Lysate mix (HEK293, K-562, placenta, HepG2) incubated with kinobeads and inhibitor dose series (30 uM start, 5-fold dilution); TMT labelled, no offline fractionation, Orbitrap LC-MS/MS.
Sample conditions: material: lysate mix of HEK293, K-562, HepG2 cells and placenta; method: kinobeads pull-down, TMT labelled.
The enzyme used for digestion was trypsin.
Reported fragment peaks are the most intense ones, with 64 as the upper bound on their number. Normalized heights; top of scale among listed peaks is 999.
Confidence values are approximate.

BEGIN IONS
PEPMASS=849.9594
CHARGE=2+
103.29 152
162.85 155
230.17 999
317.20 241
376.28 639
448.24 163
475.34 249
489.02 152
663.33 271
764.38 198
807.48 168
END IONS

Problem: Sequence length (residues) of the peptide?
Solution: Its length is 12 residues.

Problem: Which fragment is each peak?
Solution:
* 376.28 = y1 +K[TMT6plex]
* 475.34 = y2 +V
* 807.48 = y6
* 317.20 = b1 +[TMT6plex]-S
* 448.24 = b2 +M
* 663.33 = b4 +SQ
* 764.38 = b5 +T
* 230.17 = whole tag

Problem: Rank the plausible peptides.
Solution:
1. [TMT6plex]-SMSQTQSGSTVK[TMT6plex] - 0.99

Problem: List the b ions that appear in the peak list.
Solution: b1, b2, b4 and b5.

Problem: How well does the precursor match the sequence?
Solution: Referenced to the computed m/z of 849.9585, the error is +1.1 ppm.